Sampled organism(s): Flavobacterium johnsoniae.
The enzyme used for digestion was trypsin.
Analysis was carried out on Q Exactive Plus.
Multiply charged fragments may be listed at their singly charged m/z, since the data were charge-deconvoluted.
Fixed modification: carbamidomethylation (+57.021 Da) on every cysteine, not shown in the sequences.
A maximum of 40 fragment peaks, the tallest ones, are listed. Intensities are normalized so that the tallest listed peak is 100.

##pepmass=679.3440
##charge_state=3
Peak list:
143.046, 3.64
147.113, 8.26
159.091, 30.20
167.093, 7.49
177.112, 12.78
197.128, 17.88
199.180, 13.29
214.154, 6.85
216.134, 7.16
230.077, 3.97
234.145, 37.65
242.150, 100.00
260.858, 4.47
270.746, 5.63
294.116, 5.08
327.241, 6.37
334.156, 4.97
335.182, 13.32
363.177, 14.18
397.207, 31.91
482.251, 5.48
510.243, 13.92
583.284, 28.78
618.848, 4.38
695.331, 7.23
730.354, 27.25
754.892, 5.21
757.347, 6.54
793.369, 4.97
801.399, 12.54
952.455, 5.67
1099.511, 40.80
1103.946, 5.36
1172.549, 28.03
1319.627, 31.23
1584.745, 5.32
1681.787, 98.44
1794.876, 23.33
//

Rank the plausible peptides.
1. GAILPAGHFANWAFWYSK (high)

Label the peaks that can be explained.
147.113: y1+, 234.145: y2+, 397.207: y3+, 583.284: y4+, 730.354: y5+, 801.399: y6+, 1172.549: y9+, 1319.627: y10+, 757.347: y12++, 1584.745: y13+, 1681.787: y14+, 1794.876: y15+, 242.150: b3+, 216.134: y2-H2O+, 214.154: a3+, 334.156: internal FW, 363.177: internal PAGH, 510.243: internal PAGHF, 159.091: imm(W)

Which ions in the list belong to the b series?
b3.